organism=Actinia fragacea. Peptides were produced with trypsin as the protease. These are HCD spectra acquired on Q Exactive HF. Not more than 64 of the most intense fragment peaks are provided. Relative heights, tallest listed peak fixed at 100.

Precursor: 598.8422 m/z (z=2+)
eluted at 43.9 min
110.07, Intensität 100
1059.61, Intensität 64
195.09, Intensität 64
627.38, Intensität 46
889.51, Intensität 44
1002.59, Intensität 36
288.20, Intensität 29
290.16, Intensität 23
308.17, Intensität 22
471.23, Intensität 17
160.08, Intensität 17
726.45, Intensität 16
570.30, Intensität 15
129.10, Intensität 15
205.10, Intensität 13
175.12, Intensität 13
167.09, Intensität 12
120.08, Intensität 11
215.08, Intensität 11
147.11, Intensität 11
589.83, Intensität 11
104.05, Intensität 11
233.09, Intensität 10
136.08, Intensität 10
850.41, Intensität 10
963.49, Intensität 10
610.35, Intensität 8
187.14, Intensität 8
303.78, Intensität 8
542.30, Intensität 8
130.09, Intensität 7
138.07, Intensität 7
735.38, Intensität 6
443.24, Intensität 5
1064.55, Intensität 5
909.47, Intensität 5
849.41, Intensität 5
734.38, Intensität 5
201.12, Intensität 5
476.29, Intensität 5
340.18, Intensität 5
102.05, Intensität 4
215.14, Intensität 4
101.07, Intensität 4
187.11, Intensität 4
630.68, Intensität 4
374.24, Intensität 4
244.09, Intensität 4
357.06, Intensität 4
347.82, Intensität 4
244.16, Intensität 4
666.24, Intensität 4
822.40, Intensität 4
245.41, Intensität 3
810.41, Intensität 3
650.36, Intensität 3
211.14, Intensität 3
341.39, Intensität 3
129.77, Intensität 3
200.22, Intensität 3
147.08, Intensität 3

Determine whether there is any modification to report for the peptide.
No, none.

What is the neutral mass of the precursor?
1195.670 Da, from (m/z − 1.00728) × 2.

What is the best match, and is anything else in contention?
HGLYVPLEIR, 99%

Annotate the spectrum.
H immonium: 110.07
y9: 1059.61
b2: 195.09
y5: 627.38
y7: 889.51
y8: 1002.59
y2: 288.20
b3-H2O: 290.16
b3: 308.17
b4: 471.23
y6: 726.45
b5: 570.30
y1: 175.12
a2: 167.09
prec-H2O++: 589.83
Y immonium: 136.08
y5-NH3: 610.35
a5: 542.30
a4: 443.24
b8: 909.47
int(PLE): 340.18
E immonium: 102.05
int(PL): 211.14

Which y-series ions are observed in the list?
y1, y2, y5, y6, y7, y8 and y9.

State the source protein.
Aminopeptidase W07G4.4 (LOC116302420, A0A6P8IMG4, Actinia tenebrosa), residues 132 to 141.